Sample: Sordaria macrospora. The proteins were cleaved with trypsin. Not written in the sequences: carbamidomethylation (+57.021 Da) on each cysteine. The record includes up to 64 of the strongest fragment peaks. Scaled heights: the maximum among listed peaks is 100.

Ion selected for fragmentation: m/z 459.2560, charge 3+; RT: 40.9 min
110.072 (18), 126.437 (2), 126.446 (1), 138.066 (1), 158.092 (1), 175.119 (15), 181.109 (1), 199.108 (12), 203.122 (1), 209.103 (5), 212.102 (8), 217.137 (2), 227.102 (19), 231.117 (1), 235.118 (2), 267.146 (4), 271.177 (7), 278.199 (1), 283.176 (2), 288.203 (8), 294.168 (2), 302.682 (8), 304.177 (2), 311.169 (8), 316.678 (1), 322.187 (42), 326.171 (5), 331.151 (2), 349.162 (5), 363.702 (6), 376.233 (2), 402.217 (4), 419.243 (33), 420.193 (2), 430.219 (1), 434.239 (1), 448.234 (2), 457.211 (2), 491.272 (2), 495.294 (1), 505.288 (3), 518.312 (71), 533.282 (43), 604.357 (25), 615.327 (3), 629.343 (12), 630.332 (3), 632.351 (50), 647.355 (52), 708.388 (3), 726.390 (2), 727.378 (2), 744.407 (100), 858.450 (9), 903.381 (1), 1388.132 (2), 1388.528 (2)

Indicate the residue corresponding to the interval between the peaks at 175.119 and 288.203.
A residue mass of 113.084, that of leucine or isoleucine (L/I), matches the observed gap of 113.084.

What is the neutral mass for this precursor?
By the relation M = (m/z − 1.00728) × 3, M is 1374.746 Da.

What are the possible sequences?
IAHPNVPEVMIR
Match confidence: very strong, 99%

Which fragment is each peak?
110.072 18 imm. H
126.437 2 ?
126.446 1 ?
138.066 1 ?
158.092 1 y1-NH3
175.119 15 y1
181.109 1 AH-CO internal
199.108 12 PE-CO internal
203.122 1 VM-CO internal
209.103 5 AH internal
212.102 8 PN internal
217.137 2 ?
227.102 19 PE internal
231.117 1 VM internal
235.118 2 HP internal
267.146 4 b5++
271.177 7 y2-NH3
278.199 1 ?
283.176 2 ?
288.203 8 y2
294.168 2 ?
302.682 8 ?
304.177 2 b3-H2O
311.169 8 PNV internal
316.678 1 b6++
322.187 42 b3
326.171 5 VPE internal
331.151 2 ?
349.162 5 HPN internal
363.702 6 y6-H2O++
376.233 2 ?
402.217 4 y3-NH3
419.243 33 b4
420.193 2 ?
430.219 1 ?
434.239 1 ?
448.234 2 HPNV internal
457.211 2 PEVM internal
491.272 2 ?
495.294 1 ?
505.288 3 a5
518.312 71 y4
533.282 43 b5
604.357 25 a6
615.327 3 b6-NH3
629.343 12 y5-H2O
630.332 3 y5-NH3
632.351 50 b6
647.355 52 y5
708.388 3 ?
726.390 2 y6-H2O
727.378 2 y6-NH3
744.407 100 y6
858.450 9 b8
903.381 1 ?
1388.132 2 ?
1388.528 2 ?

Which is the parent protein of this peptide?
DNA-directed RNA polymerase RBP11-like dimerisation domain-containing protein (SMACR_02632, A0A8S9A5K0), residues 63 to 74.

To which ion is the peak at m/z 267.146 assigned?
Assignment for m/z 267.146: b5++, i.e. the first 5 residues (IAHPN), charge 2+.